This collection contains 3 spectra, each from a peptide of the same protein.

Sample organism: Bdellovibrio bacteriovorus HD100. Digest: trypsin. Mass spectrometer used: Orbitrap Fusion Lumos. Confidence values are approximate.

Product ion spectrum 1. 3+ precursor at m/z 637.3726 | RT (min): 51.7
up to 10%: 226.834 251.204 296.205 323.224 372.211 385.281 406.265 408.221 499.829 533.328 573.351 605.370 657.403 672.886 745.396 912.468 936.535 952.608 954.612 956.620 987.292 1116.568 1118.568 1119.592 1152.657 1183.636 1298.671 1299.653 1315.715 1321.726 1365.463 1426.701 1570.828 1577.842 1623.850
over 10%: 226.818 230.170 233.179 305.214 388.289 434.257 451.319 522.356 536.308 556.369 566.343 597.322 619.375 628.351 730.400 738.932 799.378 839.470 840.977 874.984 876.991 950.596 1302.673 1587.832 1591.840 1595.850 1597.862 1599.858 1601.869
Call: (+304.21)-EYSDLK(+304.21)DK(+304.21)
Certainty: 0.99
Annotated peaks: {"cleaved tag": 305.214, "a(1)": 406.265, "b(1)": 434.257, "y(1)": 451.319, "y(3)^2": 499.829, "y(4)^2": 556.369, "y(2)": 566.343, "b(2)": 597.322, "y(5)-NH3^2": 605.370, "y(6)^2": 657.403, "b(6)^2": 672.886, "b(7)^2": 730.400, "y(7)^2": 738.932, "b(4)": 799.378, "b(5)": 912.468}

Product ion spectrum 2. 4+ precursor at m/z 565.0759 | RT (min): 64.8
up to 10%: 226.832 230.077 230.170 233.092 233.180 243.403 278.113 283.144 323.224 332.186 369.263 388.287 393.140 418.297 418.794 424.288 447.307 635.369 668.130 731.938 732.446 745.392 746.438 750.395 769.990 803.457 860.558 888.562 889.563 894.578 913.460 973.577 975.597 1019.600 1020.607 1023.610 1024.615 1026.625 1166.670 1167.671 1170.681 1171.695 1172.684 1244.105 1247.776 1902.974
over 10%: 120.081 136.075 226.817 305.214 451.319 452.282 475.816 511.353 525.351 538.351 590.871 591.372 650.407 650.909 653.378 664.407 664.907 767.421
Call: (+304.21)-K(+304.21)VGGVMFYNDSK(+304.21)
Certainty: 0.99
Annotated peaks: {"Imm-F": 120.081, "Imm-Y": 136.075, "internal ND": 230.077, "internal YN": 278.113, "cleaved tag": 305.214, "b(1)^2": 369.263, "internal YND": 393.140, "b(2)^2": 418.794, "b(3)^2": 447.307, "y(1)": 451.319, "b(4)^2": 475.816, "b(5)^2": 525.351, "y(2)": 538.351, "b(6)^2": 590.871, "b(6)^2 M+1": 591.372, "y(3)-H2O": 635.369, "y(3)": 653.378, "b(7)^2": 664.407, "b(7)^2 M+1": 664.907, "y(4)-NH3": 750.395, "y(4)": 767.421, "y(5)-NH3": 913.460}

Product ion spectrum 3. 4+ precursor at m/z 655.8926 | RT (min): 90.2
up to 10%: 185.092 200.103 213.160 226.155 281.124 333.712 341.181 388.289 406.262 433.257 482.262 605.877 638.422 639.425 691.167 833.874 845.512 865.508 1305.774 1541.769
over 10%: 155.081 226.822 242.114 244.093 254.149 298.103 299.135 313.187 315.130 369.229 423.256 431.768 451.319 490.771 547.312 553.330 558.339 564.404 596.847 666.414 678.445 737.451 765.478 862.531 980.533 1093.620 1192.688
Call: (+304.21)-TFIAQDLVILSPGVPSNLK(+304.21)
Certainty: 0.99
Annotated peaks: {"internal PG": 155.081, "internal SP": 185.092, "internal AQ": 200.103, "internal LV": 213.160, "internal SPG": 242.114, "internal QD": 244.093, "internal PGV": 254.149, "internal PSN-H2O": 281.124, "internal PSN": 299.135, "internal IAQ": 313.187, "internal AQD": 315.130, "internal SPGV": 341.181, "b(1)": 406.262, "y(5)-NH3^2": 423.256, "y(5)^2": 431.768, "y(1)": 451.319, "b(2)": 553.330, "y(8)^2": 558.339, "y(2)": 564.404, "a(3)": 638.422, "b(3)": 666.414, "y(3)": 678.445, "b(4)": 737.451, "y(4)": 765.478, "y(5)-NH3": 845.512, "y(5)": 862.531, "b(5)": 865.508, "b(6)": 980.533, "b(7)": 1093.620, "b(8)": 1192.688, "b(9)": 1305.774}

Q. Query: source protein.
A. UDP-N-acetylmuramoylalanine--D-glutamate ligase (murD, Q6MIF8).

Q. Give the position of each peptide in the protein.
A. EYSDLKDK (4-11), TFIAQDLVILSPGVPSNLK (70-88), KVGGVMFYNDSK (333-344).

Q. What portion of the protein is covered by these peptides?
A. 39 of the 462 residues, or 8%.